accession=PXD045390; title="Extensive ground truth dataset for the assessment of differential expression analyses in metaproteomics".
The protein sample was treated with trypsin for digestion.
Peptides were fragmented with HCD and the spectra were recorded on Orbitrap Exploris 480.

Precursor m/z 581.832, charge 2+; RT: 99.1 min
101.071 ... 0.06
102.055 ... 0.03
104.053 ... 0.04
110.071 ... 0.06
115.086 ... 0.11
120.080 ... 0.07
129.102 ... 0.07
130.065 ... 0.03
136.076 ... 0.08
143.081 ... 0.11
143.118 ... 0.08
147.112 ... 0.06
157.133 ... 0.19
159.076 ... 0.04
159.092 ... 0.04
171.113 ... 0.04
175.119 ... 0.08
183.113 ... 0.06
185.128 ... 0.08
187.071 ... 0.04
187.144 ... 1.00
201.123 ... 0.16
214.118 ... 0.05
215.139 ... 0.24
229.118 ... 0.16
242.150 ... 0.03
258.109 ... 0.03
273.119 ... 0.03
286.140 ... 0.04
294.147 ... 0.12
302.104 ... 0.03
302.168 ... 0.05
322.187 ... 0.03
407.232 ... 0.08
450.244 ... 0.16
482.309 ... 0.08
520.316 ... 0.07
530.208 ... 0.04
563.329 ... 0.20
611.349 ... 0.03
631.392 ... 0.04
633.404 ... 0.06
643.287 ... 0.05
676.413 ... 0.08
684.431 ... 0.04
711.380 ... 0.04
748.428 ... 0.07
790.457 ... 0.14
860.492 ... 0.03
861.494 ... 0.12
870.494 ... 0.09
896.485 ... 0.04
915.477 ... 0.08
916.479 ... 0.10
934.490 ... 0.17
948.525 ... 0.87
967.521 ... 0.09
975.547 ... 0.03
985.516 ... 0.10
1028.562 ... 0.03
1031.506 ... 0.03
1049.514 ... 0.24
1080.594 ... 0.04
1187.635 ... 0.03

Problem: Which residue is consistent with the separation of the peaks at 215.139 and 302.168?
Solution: Difference 87.029, in line with serine (S) (residue mass 87.032).

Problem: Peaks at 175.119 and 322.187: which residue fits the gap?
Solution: Observed difference: 147.068. Matching residue: phenylalanine (F). Residue mass: 147.068.

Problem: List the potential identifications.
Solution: TISANLLGAFR
Match probability: 0.99

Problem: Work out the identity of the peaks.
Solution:
mz,ion
175.119,y1
322.187,y2
450.244,y4
563.329,y5
676.413,y6
790.457,y7
861.494,y8
948.525,y9
215.139,b2
302.168,b3
187.144,a2
143.118,int. LG-CO
159.076,int. SA
171.113,int. LG
183.113,int. IS-H2O
201.123,int. IS
242.150,int. LGA
273.119,int. SAN
120.080,immonium F
Looks chimeric with: IDGEDLLIM(+15.99)K [z=2] - y1 147.112, b2 229.118, b3 286.140, y2 294.147, y3 407.232, y4 520.316, b5 530.208, y5 633.404, y6 748.428, y8 934.490, y9 1049.514